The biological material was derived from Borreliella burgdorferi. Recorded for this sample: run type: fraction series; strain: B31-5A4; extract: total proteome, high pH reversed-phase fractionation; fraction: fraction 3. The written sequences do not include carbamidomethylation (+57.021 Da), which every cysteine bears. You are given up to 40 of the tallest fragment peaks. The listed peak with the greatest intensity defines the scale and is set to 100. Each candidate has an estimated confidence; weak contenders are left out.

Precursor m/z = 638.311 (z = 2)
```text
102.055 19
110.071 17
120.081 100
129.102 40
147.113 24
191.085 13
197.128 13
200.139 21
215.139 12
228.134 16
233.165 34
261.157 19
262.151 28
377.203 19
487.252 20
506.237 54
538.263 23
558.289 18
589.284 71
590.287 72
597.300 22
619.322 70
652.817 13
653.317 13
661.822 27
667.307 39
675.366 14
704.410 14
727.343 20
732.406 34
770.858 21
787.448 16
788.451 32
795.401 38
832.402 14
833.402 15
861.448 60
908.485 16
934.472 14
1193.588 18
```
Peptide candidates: no reliable match
Neutral mass: 1274.607 Da